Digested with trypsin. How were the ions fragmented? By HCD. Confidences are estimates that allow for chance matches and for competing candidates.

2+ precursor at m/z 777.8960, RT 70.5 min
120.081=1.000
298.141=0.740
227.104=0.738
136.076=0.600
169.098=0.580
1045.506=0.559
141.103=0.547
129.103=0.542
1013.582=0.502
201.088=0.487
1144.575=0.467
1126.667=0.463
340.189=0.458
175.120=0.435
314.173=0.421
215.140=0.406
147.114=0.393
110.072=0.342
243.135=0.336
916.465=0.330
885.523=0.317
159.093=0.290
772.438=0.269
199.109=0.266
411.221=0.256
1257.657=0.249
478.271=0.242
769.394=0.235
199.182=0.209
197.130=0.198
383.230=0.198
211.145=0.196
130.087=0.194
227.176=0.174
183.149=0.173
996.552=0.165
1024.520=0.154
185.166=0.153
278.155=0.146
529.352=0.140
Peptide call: APELVEFYQSLMK
Probability correct: 0.99
Precursor mass error: -1.6 ppm
Explained intensity: 65%
Bond coverage: 9 of 12
Measured neutral mass: 1553.777 Da
Order taken from the database: A1-P2, Y8-Q9, S10-L11
Ion assignments: 120.081 imm. F, 298.141 b3, 227.104 internal PE, 136.076 imm. Y, 169.098 b2, 1045.506 y8, 141.103 a2, 129.103 y1-H2O, 1144.575 y9, 340.189 internal PEL, 215.140 internal EL-CO, 147.114 y1, 243.135 internal EL, 916.465 y7, 199.109 internal PE-CO, 411.221 b4, 1257.657 y10, 478.271 y4, 769.394 y6, 383.230 a4, 130.087 y1-NH3, 278.155 y2